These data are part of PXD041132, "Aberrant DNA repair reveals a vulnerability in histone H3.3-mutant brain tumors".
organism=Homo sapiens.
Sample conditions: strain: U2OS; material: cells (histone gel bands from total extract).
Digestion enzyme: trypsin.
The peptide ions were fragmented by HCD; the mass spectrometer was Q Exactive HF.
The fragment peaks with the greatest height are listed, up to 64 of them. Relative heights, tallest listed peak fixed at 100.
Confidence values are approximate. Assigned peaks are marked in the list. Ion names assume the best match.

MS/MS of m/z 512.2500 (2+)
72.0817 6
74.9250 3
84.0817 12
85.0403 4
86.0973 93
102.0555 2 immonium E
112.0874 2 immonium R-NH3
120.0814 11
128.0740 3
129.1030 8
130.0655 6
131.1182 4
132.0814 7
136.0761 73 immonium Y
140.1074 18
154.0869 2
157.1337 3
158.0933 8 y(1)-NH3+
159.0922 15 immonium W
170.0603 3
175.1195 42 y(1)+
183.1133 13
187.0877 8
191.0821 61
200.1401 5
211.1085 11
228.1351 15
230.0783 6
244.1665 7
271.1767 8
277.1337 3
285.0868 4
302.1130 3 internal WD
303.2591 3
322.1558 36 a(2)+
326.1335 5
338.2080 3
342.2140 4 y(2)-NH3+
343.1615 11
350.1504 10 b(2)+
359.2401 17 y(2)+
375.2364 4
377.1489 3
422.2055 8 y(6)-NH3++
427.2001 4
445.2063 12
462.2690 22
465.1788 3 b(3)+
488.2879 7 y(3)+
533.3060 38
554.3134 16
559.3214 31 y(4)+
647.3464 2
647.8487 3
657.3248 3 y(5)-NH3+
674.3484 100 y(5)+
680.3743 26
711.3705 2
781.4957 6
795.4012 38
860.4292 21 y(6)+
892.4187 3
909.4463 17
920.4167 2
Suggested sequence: YWDAEK[+56.0262]R
P(correct): 90%
Also possible: -
Modifications: propionylation on K6; Calculated monoisotopic mass: 1022.4821 Da; Bond coverage: 6 of 6; Order not shown by the fragments: none